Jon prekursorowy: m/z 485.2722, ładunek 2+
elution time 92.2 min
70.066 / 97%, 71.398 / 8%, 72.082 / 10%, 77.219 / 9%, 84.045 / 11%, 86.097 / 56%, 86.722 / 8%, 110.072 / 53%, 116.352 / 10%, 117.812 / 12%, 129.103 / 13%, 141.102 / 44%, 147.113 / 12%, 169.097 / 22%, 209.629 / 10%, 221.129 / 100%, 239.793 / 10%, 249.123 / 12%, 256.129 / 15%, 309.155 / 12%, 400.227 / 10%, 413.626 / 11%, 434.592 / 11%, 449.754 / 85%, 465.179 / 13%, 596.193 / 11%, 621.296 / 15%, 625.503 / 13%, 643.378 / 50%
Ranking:
1) APSAPLNTAK (confident)
Modified residues: none
Formula: C42H72N12O14
Calculated mass: 968.5291 Da
Precursor error: +0.8 ppm
Share of listed intensity explained: 55%
Order not shown by the fragments: P5-A9
Ions assigned:
- y1, 147.113
- y6, 643.378
- y9^2, 449.754
- b2, 169.097
- b3, 256.129
- y1-H2O, 129.103
- b4-H2O, 309.155
- a2, 141.102
- Imm-P, 70.066
- Imm-L/I, 86.097

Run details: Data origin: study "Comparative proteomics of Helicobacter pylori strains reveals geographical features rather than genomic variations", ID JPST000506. Sample conditions: organism: Helicobacter pylori. The proteins were cleaved with trypsin.